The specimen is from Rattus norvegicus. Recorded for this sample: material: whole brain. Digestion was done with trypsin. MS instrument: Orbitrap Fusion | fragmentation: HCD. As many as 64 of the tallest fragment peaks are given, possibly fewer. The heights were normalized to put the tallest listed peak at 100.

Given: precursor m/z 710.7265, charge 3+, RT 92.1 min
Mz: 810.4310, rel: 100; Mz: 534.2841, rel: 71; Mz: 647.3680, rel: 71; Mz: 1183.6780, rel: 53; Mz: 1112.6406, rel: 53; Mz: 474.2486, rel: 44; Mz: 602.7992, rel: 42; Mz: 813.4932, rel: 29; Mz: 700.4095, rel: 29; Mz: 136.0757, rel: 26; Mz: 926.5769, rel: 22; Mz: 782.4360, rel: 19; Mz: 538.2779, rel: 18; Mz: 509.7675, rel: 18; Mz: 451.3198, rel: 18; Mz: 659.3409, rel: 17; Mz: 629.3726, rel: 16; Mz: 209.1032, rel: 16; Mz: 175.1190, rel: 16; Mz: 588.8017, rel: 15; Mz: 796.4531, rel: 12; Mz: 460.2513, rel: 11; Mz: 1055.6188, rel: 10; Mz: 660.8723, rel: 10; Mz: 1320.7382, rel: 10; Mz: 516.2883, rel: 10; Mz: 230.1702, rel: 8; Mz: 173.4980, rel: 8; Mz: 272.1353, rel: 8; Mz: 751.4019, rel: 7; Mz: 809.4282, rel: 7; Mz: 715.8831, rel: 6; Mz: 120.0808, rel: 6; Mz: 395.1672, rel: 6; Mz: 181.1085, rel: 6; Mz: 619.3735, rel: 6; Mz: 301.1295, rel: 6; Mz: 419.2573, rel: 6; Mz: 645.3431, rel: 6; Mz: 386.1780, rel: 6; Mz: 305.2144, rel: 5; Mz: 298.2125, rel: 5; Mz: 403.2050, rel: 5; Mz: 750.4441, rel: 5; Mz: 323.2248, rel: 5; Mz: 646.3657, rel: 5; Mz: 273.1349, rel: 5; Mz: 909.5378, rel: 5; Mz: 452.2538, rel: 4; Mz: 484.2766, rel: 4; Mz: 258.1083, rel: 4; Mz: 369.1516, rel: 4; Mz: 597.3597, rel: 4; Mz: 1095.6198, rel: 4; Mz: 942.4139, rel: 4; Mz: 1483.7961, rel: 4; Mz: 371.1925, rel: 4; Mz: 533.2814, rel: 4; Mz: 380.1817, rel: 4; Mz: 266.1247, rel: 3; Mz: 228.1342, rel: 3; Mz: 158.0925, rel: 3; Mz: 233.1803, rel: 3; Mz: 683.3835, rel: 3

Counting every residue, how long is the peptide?
It has 16 residues.

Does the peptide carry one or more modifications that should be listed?
Yes. Modification(s): a TMTpro tag on the N-terminus.

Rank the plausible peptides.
{"[+304.2071]-NDLYHAGELLALLNNR": "very strong"}

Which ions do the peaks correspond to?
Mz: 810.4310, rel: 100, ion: b4; Mz: 534.2841, rel: 71, ion: b2; Mz: 647.3680, rel: 71, ion: b3; Mz: 1183.6780, rel: 53, ion: y11; Mz: 1112.6406, rel: 53, ion: y10; Mz: 474.2486, rel: 44, ion: b5++; Mz: 602.7992, rel: 42, ion: b8++; Mz: 813.4932, rel: 29, ion: y7; Mz: 700.4095, rel: 29, ion: y6; Mz: 136.0757, rel: 26, ion: Y immonium; Mz: 926.5769, rel: 22, ion: y8; Mz: 782.4360, rel: 19, ion: a4; Mz: 538.2779, rel: 18, ion: b7++; Mz: 509.7675, rel: 18, ion: b6++; Mz: 451.3198, rel: 18, ion: ?; Mz: 659.3409, rel: 17, ion: b9++; Mz: 629.3726, rel: 16, ion: y5; Mz: 209.1032, rel: 16, ion: internal-HA; Mz: 175.1190, rel: 16, ion: y1; Mz: 588.8017, rel: 15, ion: ?; Mz: 796.4531, rel: 12, ion: ?; Mz: 460.2513, rel: 11, ion: ?; Mz: 1055.6188, rel: 10, ion: y9; Mz: 660.8723, rel: 10, ion: y12++; Mz: 1320.7382, rel: 10, ion: y12; Mz: 516.2883, rel: 10, ion: y4; Mz: 230.1702, rel: 8, ion: ?; Mz: 173.4980, rel: 8, ion: ?; Mz: 272.1353, rel: 8, ion: y2-NH3; Mz: 751.4019, rel: 7, ion: b11++; Mz: 809.4282, rel: 7, ion: ?; Mz: 715.8831, rel: 6, ion: b10++; Mz: 120.0808, rel: 6, ion: ?; Mz: 395.1672, rel: 6, ion: internal-HAGE; Mz: 181.1085, rel: 6, ion: internal-HA-CO; Mz: 619.3735, rel: 6, ion: a3; Mz: 301.1295, rel: 6, ion: internal-YH; Mz: 419.2573, rel: 6, ion: b1; Mz: 645.3431, rel: 6, ion: ?; Mz: 386.1780, rel: 6, ion: y3-NH3; Mz: 305.2144, rel: 5, ion: tag ion; Mz: 298.2125, rel: 5, ion: internal-LLA; Mz: 403.2050, rel: 5, ion: y3; Mz: 750.4441, rel: 5, ion: ?; Mz: 323.2248, rel: 5, ion: ?; Mz: 646.3657, rel: 5, ion: ?; Mz: 273.1349, rel: 5, ion: internal-YH-CO; Mz: 909.5378, rel: 5, ion: ?; Mz: 452.2538, rel: 4, ion: ?; Mz: 484.2766, rel: 4, ion: ?; Mz: 258.1083, rel: 4, ion: internal-AGE; Mz: 369.1516, rel: 4, ion: ?; Mz: 597.3597, rel: 4, ion: ?; Mz: 1095.6198, rel: 4, ion: y10-NH3; Mz: 942.4139, rel: 4, ion: ?; Mz: 1483.7961, rel: 4, ion: y13; Mz: 371.1925, rel: 4, ion: internal-AGEL; Mz: 533.2814, rel: 4, ion: ?; Mz: 380.1817, rel: 4, ion: ?; Mz: 266.1247, rel: 3, ion: internal-HAG; Mz: 228.1342, rel: 3, ion: internal-LN; Mz: 158.0925, rel: 3, ion: y1-NH3; Mz: 233.1803, rel: 3, ion: ?; Mz: 683.3835, rel: 3, ion: y6-NH3

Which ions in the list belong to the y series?
y1, y3, y4, y5, y6, y7, y8, y9, y10, y11, y12 and y13.